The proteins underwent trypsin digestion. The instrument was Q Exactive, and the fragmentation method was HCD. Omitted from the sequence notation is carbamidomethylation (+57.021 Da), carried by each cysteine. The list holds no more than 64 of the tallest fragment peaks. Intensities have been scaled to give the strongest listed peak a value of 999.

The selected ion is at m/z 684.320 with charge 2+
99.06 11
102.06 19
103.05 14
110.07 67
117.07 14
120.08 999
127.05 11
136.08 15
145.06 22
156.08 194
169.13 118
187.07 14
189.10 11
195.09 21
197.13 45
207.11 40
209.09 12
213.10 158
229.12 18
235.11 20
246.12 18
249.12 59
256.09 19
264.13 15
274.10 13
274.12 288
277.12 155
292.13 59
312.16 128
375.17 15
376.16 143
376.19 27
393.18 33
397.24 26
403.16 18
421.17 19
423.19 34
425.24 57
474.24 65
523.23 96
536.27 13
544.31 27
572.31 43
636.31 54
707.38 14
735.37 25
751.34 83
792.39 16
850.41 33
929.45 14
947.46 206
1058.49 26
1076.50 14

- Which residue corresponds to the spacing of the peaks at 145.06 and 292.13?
  Delta = 147.07; match: phenylalanine (F) (residue mass 147.07).

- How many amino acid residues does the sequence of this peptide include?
  Number of residues: 12.

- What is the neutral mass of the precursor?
  1366.625 Da = 2 × (m/z − 1.00728).

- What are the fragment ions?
  156.08 (y1) | 213.10 (y2) | 376.16 (y3) | 523.23 (y4) | 636.31 (y5) | 751.34 (y6) | 850.41 (y7) | 947.46 (y8) | 474.24 (y8^2) | 1076.50 (y9) | 145.06 (b2) | 292.13 (b3) | 421.17 (b4) | 195.09 (y2-H2O) | 929.45 (y8-H2O) | 1058.49 (y9-H2O) | 127.05 (b2-H2O) | 274.12 (b3-H2O) | 403.16 (b4-H2O) | 117.07 (a2) | 264.13 (a3) | 393.18 (a4) | 169.13 (PV-CO internal) | 197.13 (PV internal) | 207.11 (SF-CO internal) | 229.12 (DL internal) | 235.11 (SF internal) | 249.12 (FE-CO internal) | 277.12 (FE internal) | 312.16 (PVD internal) | 376.19 (DLF internal) | 425.24 (PVDL internal) | 572.31 (PVDLF internal) | 735.37 (PVDLFY internal) | 102.06 (imm E) | 110.07 (imm H) | 120.08 (imm F) | 136.08 (imm Y)

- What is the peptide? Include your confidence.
  GSFEPVDLFYGH
Confidence: very strong

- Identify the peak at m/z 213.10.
  m/z 213.10 represents y2, namely the last 2 residues (GH), charge 1+.